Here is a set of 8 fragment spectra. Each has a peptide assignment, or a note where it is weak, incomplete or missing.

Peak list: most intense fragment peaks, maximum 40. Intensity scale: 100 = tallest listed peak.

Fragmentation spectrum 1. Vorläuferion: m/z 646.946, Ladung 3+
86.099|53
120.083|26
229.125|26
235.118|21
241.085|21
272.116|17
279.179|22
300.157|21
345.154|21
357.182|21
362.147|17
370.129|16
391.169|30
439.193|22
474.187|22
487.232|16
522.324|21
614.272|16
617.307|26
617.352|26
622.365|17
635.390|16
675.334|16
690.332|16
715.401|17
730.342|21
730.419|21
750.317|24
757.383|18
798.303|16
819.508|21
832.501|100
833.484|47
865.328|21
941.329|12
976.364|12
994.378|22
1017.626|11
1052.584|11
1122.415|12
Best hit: SQEEEFDEYFQDLFL
Confidence: 60%
Neutral mass: 1937.816 Da
Fragment annotation:
- 120.083: Imm-F
- 474.187: b4
- 865.328: b7
- 976.364: b8-H2O
- 994.378: b8

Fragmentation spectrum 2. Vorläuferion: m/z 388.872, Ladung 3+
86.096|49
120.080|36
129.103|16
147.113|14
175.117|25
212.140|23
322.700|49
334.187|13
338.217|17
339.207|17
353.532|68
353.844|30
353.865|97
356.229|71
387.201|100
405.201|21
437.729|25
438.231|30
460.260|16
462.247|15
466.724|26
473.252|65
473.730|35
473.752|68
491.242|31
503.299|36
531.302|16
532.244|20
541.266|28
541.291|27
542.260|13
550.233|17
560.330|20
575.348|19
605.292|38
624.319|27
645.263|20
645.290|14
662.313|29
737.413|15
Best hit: KVQFGNENTK
Confidence: 99%
Chemical formula: C50H81N15O17
Bond coverage: 5 of 9
Neutral mass: 1163.594 Da
Fragment annotation:
- 120.080: Imm-F
- 129.103: y1-H2O
- 147.113: y1
- 338.217: b3-H2O
- 339.207: b3-NH3
- 356.229: b3
- 405.201: y7^2
- 491.242: y4
- 503.299: b4
- 560.330: b5
- 605.292: y5
- 645.290: y6-NH3
- 662.313: y6

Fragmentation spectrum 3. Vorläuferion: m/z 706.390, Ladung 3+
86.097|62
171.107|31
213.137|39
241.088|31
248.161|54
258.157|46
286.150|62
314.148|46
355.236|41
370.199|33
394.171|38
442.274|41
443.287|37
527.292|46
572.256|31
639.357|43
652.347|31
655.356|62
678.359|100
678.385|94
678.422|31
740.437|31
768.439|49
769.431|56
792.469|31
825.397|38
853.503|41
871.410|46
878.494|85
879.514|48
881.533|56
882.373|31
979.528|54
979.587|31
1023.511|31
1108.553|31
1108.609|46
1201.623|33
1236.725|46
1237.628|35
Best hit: WVLQQLIQETSLPSFVTK
Confidence: 99%
Chemical formula: C99H157N23O28
Bond coverage: 10 of 17
Neutral mass: 2116.148 Da
Fragment annotation:
- 86.097: Imm-L/I
- 248.161: y2
- 258.157: a2
- 286.150: b2
- 355.236: int. QLI
- 527.292: b4
- 655.356: b5
- 678.385: y6
- 768.439: b6
- 878.494: y8
- 881.533: b7
- 979.528: y9
- 1108.609: y10

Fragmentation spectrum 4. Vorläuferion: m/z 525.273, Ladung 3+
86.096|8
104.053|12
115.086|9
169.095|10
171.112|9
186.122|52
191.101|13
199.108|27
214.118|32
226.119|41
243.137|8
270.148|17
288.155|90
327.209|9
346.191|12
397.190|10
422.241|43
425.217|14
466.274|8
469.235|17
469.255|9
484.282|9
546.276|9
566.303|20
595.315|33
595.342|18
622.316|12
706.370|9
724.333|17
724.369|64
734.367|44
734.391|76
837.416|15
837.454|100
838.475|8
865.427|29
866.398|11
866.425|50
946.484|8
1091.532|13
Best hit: GGKPEPPAMPQPVPTA
Confidence: 90%
Chemical formula: C70H112N18O21S
Bond coverage: 7 of 15
Neutral mass: 1572.797 Da
Fragment annotation:
- 104.053: Imm-M
- 171.112: int. PT-CO
- 191.101: y2
- 199.108: int. PT
- 226.119: b3-NH3
- 270.148: y3-H2O
- 288.155: y3
- 397.190: int. PPAM
- 422.241: int. PQPV
- 466.274: y5-H2O
- 469.235: b5
- 484.282: y5
- 566.303: b6
- 595.315: y6-NH3
- 734.367: b15-NH3^2
- 734.391: b8
- 865.427: b9

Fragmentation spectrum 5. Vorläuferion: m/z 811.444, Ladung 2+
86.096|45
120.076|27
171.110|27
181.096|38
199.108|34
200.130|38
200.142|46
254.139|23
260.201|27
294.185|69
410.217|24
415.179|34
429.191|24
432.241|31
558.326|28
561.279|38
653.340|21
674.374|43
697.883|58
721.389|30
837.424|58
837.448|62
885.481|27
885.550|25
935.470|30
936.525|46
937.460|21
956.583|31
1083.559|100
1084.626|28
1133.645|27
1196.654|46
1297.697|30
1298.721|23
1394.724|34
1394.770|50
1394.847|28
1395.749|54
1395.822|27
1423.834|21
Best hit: NLPTIFVYLEGDIK
Confidence: 99%
Chemical formula: C77H120N16O22
Bond coverage: 9 of 13
Neutral mass: 1620.873 Da
Fragment annotation:
- 86.096: Imm-L/I
- 171.110: int. PT-CO
- 181.096: int. PT-H2O
- 199.108: int. PT
- 200.142: a2
- 260.201: y2
- 410.217: y7-H2O^2
- 415.179: int. LEGD
- 432.241: y4
- 558.326: int. PTIFV
- 561.279: y5
- 674.374: y6
- 697.883: y12^2
- 721.389: int. PTIFVY
- 837.424: y7
- 1083.559: y9
- 1196.654: y10
- 1297.697: y11
- 1394.770: y12

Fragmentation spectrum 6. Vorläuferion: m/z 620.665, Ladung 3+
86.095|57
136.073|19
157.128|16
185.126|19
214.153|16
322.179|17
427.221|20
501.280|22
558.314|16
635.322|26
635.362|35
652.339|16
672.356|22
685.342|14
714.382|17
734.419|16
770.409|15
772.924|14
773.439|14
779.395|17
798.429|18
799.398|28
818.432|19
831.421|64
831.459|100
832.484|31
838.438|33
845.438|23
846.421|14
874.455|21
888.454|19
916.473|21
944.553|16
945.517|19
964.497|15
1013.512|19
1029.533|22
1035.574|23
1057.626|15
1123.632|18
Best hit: INC(cam)DATKILVQLGETGK
Confidence: 60%
Neutral mass: 1858.973 Da
Fragment annotation:
- 86.095: Imm-L/I
- 635.362: y12-NH3^2
- 714.382: y7-H2O
- 831.459: y8
- 916.473: b8
- 944.553: y9
- 1029.533: b9
- 1057.626: y10

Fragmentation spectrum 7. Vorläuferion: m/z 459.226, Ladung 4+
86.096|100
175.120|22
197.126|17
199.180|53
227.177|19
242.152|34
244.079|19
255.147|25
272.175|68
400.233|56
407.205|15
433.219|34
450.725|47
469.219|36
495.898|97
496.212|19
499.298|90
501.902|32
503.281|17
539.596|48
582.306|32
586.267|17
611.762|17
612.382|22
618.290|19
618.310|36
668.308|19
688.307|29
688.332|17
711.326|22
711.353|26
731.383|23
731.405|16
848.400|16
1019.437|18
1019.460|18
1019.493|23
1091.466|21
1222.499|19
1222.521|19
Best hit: GDQENVHPDVMLVQPR
Confidence: 90%
Chemical formula: C77H124N24O26S
Bond coverage: 6 of 15
Neutral mass: 1832.875 Da
Fragment annotation:
- 86.096: Imm-L/I
- 175.120: y1
- 255.147: y2-NH3
- 272.175: y2
- 400.233: y3
- 499.298: y4
- 611.762: b11^2
- 612.382: y5
- 668.308: b12^2
- 1091.466: b10
- 1222.521: b11

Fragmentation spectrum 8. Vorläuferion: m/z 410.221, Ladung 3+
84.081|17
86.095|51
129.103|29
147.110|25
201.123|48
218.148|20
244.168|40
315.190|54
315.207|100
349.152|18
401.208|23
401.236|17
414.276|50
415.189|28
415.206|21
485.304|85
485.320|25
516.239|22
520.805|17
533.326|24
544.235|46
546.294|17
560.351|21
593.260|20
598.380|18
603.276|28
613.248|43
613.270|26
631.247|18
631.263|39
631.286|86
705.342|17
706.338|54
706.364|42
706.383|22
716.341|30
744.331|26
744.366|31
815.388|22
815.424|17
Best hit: REEESLAVPAK
Confidence: 99%
Chemical formula: C52H89N15O19
Bond coverage: 8 of 10
Neutral mass: 1227.641 Da
Fragment annotation:
- 84.081: Imm-K-NH3
- 86.095: Imm-L/I
- 129.103: y1-H2O
- 147.110: y1
- 201.123: y2-NH3
- 218.148: y2
- 315.207: y3
- 414.276: y4
- 415.189: b3
- 485.304: y5
- 516.239: a4
- 544.235: b4
- 598.380: y6
- 613.248: b5-H2O
- 631.263: b5
- 744.366: b6
- 815.388: b7

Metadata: The sample originates from Homo sapiens. Digestion was done with trypsin. The peptides were measured on TripleTOF 5600.